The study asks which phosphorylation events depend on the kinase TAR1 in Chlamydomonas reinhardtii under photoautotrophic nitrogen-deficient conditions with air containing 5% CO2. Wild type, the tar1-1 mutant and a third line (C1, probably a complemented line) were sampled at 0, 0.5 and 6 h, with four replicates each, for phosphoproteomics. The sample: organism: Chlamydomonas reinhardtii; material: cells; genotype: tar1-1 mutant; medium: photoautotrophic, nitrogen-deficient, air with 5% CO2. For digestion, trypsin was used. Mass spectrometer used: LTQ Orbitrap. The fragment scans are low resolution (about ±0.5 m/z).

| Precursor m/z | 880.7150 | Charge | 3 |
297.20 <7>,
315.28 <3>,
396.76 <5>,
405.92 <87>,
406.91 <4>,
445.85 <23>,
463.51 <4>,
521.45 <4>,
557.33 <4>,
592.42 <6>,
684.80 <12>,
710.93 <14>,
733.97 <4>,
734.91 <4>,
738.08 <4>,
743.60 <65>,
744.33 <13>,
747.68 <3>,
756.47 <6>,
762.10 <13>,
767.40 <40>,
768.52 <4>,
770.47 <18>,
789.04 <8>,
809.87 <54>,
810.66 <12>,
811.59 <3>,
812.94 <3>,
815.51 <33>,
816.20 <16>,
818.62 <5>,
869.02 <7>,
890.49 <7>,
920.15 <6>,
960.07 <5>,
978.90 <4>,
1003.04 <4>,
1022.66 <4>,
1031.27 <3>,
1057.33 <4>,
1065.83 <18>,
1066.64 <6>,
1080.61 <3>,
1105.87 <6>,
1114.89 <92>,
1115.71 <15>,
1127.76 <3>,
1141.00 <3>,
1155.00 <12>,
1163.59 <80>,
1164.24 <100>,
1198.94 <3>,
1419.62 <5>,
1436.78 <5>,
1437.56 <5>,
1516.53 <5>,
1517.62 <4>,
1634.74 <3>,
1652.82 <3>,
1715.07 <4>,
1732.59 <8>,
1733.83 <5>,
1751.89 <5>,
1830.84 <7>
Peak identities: 557.33 = y5, 405.92 = y7 2+ +PR, 463.51 = y8 2+ +D, 592.42 = y10 2+ +EE, 684.80 = y12 2+ +AI, 733.97 = y13 2+ +V, 1003.04 = y18 2+, 1114.89 = y20 2+ +S[Phospho]G, 1163.59 = y21 2+ +P, 1198.94 = y22 2+ +A, 315.28 = b4, 1830.84 = b18, 789.04 = y15-H2O 2+, 1065.83 = y20-H3PO4 2+, 767.40 = y22-H3PO4 3+, 297.20 = b4-H2O, 1732.59 = b18-H3PO4, 743.60 = y20 3+ or y21-H3PO4 3+, 770.47 = y21-NH3 3+ or y21-H2O 3+
Suggested sequence: AATAPS[Phospho]GS[Phospho]ENGAVAIEEDPRPTSPR (strong)
Modifications: phosphorylation on S6 and phosphorylation on S8; Error: -1.3 ppm; Share of listed intensity explained: 51%; Bond coverage: 10 of 24; Neutral mass: 2639.123 Da; Residues the ladder does not order: A1-T3, S6-G7, S8-A12, A14-I15, P19-R20, P21-R25